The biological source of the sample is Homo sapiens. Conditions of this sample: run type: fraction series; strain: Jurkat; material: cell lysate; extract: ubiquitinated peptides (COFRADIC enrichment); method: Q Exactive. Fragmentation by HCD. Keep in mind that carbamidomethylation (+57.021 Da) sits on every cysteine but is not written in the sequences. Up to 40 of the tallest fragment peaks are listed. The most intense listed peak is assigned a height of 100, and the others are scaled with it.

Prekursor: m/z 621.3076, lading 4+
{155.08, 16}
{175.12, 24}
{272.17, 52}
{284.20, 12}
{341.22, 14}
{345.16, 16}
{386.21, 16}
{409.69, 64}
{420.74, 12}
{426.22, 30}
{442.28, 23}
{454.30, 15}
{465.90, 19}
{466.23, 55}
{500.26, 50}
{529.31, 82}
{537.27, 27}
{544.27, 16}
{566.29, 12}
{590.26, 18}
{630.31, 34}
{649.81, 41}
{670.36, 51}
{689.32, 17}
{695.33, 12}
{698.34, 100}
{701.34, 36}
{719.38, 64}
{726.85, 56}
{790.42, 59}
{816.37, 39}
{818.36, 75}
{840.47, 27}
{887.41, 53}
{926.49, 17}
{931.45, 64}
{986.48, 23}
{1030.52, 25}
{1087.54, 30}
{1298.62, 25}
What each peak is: 175.12 y1; 426.22 y4; 630.31 y6; 701.34 y7; 816.37 y8; 887.41 y9; 986.48 y10; 1298.62 y13; 649.81 y13++; 698.34 y14++; 465.90 y14+++; 726.85 y15++; 590.26 b5; 689.32 b6; 345.16 b6++; 818.36 b7; 409.69 b7++; 931.45 b8; 466.23 b8++; 1030.52 b9; 1087.54 b10; 544.27 b10++; 155.08 GP internal
Potential peptides: {"PPEHEVELVGPPSQVADAGFGGHR": 0.99}
Chemical formula: C109H164N32O35
Error: -1.0 ppm
Cleavages seen: 14 of 23
Species: Homo sapiens
Precursor neutral mass: 2481.201 Da
Order taken from the database: P1-E5, P12-Q14, G19-F20, G21-H23